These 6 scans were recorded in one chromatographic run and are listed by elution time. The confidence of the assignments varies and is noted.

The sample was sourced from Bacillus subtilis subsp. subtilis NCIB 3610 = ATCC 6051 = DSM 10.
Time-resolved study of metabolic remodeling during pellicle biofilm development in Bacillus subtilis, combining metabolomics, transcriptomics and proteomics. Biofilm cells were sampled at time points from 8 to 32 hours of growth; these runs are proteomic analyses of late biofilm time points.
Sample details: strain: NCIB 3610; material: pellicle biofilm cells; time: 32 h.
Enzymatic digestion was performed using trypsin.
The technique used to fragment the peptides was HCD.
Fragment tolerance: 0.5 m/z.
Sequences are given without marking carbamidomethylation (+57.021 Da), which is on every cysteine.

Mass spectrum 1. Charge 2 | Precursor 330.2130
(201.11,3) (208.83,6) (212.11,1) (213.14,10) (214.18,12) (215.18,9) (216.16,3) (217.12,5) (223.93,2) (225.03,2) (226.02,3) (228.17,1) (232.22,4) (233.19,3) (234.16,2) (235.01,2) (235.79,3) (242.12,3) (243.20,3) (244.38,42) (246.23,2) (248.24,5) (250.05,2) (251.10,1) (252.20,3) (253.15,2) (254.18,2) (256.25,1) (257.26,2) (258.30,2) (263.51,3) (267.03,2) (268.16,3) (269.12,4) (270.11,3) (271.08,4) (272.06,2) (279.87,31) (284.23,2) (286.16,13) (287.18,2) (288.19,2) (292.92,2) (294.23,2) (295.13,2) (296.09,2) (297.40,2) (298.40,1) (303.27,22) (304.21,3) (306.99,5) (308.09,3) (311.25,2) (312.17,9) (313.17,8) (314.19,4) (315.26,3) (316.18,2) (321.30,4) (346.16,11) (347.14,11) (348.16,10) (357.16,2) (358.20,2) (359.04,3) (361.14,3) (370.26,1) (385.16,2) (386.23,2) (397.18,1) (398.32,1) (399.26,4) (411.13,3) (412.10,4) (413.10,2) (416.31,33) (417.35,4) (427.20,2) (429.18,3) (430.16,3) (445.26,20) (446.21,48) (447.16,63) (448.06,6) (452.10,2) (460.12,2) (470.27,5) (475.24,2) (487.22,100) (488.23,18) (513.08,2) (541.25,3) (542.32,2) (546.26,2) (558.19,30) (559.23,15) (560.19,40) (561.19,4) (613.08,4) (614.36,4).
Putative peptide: no reliable match

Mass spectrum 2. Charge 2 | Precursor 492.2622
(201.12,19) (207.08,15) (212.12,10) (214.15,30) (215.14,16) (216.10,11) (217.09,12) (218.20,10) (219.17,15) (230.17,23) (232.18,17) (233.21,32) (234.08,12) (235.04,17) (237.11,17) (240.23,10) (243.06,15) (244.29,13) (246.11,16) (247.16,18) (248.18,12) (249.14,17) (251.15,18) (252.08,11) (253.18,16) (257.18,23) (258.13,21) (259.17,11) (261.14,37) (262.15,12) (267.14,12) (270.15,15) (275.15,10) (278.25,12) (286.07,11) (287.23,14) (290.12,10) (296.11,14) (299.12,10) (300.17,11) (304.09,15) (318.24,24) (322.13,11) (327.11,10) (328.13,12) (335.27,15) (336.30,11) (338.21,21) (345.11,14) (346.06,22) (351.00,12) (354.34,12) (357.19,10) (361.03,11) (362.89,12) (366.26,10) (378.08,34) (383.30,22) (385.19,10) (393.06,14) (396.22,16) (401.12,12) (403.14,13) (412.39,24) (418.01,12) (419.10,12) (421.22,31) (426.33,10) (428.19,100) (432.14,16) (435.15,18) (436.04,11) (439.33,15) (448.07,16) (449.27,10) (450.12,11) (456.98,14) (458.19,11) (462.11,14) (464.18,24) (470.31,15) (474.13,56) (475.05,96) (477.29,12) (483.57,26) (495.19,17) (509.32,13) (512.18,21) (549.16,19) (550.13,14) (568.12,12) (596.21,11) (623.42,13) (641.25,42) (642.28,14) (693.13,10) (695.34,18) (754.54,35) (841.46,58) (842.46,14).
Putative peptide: unknown

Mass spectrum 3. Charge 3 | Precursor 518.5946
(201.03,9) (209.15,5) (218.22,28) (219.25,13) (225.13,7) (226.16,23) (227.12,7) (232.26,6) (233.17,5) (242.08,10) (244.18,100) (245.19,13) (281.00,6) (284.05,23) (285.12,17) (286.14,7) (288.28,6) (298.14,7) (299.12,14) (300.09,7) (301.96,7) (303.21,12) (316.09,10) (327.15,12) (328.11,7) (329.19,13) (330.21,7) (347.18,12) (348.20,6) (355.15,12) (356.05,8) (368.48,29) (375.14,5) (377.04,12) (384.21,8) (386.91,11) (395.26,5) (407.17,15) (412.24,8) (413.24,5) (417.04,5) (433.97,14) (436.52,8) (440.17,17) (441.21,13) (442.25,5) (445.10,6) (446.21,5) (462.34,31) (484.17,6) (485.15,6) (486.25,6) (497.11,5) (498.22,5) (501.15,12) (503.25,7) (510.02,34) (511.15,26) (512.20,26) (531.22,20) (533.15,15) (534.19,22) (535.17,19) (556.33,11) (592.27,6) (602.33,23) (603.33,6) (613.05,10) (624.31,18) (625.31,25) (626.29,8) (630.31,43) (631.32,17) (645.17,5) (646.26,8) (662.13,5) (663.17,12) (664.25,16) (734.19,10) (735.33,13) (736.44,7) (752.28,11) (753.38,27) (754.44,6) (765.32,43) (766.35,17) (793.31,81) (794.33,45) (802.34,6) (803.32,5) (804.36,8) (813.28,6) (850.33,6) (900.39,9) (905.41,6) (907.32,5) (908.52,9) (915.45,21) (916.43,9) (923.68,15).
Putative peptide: no peptide assigned

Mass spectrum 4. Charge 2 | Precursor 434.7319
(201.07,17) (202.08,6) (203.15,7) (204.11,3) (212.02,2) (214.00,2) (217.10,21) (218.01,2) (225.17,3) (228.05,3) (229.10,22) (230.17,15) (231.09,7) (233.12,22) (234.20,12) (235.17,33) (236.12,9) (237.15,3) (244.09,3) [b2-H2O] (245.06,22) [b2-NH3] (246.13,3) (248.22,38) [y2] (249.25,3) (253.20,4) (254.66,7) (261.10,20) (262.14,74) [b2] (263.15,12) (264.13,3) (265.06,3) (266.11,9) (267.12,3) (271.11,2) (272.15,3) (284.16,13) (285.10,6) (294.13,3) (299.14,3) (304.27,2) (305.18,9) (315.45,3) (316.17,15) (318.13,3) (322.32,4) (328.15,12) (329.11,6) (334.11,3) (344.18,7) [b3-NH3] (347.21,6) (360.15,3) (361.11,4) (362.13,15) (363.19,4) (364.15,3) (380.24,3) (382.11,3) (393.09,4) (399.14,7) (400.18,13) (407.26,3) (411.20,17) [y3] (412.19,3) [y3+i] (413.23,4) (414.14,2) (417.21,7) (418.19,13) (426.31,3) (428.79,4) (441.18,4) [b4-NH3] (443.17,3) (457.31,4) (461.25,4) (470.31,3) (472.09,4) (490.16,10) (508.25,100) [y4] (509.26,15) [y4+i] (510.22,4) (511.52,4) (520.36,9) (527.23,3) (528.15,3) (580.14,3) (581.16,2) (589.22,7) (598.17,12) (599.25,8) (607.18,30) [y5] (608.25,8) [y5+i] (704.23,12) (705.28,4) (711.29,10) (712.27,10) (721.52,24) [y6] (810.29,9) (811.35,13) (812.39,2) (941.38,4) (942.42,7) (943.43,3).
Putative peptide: FNVPYTK
Confidence in the match: very likely, 85%
Close rivals: something else [long shot, 15%]

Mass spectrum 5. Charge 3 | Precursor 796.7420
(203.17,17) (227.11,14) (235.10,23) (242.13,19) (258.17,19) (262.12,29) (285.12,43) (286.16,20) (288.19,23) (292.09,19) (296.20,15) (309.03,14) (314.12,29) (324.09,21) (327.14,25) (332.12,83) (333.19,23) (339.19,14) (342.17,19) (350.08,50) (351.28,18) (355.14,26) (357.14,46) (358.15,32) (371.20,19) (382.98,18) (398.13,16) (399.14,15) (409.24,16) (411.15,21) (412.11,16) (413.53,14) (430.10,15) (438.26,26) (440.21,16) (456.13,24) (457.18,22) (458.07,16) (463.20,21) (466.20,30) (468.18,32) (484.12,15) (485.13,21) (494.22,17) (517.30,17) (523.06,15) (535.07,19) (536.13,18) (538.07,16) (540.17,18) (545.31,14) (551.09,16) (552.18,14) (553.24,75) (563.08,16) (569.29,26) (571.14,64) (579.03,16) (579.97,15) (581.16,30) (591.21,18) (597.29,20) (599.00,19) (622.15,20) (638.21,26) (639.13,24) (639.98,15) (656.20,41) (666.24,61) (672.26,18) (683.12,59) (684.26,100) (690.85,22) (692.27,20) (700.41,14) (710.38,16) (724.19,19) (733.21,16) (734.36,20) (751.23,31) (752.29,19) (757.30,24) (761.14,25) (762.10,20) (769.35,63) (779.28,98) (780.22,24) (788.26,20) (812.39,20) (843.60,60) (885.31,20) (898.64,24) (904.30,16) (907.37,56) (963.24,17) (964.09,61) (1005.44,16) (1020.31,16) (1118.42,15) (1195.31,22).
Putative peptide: unidentified

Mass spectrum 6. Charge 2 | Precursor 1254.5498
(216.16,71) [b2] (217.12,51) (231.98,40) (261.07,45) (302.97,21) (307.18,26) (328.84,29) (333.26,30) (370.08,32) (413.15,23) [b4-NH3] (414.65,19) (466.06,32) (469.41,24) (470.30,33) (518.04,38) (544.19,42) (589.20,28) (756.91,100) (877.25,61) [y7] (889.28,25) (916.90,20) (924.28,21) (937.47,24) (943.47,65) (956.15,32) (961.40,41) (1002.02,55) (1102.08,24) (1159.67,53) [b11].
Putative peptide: KSLTQSDGNLDDEDLNDQEDEK
Confidence in the match: long shot, 30%
Close rivals: something else [likely, 70%]